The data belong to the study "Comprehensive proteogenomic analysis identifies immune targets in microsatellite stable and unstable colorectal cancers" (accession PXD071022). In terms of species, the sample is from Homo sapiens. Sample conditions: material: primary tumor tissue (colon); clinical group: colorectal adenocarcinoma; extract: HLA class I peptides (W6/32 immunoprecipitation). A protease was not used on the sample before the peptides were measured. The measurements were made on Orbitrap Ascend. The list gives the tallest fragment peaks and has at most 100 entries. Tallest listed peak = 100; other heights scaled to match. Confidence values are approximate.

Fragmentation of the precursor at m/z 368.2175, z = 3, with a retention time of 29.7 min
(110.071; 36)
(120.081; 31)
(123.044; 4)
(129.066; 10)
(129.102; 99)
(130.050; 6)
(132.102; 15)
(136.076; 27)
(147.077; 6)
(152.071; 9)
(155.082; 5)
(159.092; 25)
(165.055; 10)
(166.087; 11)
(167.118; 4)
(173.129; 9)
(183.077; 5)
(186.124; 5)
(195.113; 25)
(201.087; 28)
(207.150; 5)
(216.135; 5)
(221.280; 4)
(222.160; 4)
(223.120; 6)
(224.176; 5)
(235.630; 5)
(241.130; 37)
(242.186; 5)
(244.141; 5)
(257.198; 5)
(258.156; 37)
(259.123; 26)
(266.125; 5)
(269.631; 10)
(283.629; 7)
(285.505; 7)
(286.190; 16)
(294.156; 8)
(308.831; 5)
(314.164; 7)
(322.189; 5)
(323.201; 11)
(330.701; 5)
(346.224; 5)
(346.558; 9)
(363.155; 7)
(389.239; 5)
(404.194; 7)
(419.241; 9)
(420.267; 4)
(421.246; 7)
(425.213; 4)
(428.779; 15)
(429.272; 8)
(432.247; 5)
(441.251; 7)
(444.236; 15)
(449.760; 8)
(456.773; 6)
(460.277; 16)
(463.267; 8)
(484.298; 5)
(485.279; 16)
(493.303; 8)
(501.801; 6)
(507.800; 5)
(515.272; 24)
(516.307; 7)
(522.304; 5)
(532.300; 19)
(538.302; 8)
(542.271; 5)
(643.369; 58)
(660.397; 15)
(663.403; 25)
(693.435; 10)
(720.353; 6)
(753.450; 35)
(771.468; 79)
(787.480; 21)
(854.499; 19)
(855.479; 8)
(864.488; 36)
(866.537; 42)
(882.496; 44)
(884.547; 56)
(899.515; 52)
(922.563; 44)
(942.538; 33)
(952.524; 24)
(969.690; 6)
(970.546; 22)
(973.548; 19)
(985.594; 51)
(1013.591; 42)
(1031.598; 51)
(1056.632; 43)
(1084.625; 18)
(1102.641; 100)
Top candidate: TRWAKKIEA
Probability correct: 99%
Modifications: none; Chemical formula: C50H83N15O13; Calculated mass: 1101.6295 Da; Precursor error: +1.1 ppm; Explained intensity: 36%; Protein: Large ribosomal subunit protein eL14 (RPL14, P50914); Protein positions: 89-97; Species: Homo sapiens; Neutral mass: 1101.631 Da
Annotation: 159.092 -> W immonium, 201.087 -> y_2-H2O, 241.130 -> b_2-NH3, 258.156 -> b_2, 322.189 -> b_5²⁺, 444.236 -> b_3, 460.277 -> y_4, 515.272 -> b_4, 643.369 -> b_5, 753.450 -> b_6-H2O, 771.468 -> b_6, 866.537 -> b_7-H2O, 884.547 -> b_7, 985.594 -> a_8, 1013.591 -> b_8, 1102.641 -> precursor